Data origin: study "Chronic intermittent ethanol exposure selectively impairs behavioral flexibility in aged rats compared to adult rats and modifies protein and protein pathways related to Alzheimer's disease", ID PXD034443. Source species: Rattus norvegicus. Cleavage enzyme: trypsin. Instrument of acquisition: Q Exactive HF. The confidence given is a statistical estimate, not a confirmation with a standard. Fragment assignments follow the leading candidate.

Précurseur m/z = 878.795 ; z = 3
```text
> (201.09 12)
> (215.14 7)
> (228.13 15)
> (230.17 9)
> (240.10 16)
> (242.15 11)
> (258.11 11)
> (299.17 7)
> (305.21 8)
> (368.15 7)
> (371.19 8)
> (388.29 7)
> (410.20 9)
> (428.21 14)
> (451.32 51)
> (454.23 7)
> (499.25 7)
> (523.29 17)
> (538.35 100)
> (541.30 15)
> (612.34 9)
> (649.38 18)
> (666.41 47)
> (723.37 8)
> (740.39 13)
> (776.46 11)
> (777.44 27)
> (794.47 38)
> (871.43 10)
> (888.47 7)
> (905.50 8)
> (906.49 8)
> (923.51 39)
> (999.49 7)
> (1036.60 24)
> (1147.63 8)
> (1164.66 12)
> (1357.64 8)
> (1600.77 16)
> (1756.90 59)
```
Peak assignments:
  201.09 b2
  215.14 internal-TL
  228.13 internal-LN
  240.10 internal-QE-H2O
  242.15 internal-LQ
  258.11 internal-QE
  299.17 internal-ALN
  305.21 whole tag
  371.19 internal-QLE
  410.20 b4-H2O
  428.21 b4
  451.32 y1
  499.25 internal-QLEQ
  523.29 b5-H2O
  538.35 y2
  541.30 b5
  612.34 b6
  649.38 y3-NH3
  666.41 y3
  723.37 b7-NH3
  740.39 b7
  776.46 y4-H2O
  777.44 y4-NH3
  794.47 y4
  871.43 b8
  905.50 y5-H2O
  906.49 y5-NH3
  923.51 y5
  999.49 b9
  1036.60 y6
  1147.63 y7-NH3
  1164.66 y7
  1357.64 b12
Candidate: EALNLAQMQEQTLQLEQQSK[TMTpro]
Estimated probability: 99%
Modified residues: a TMTpro tag on K20 | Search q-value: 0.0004 | Protein: ATPase family AAA domain-containing protein 3A (Atad3a, Q3KRE0) | Order not shown by the fragments: E1-A2, L3-N4, E10-T12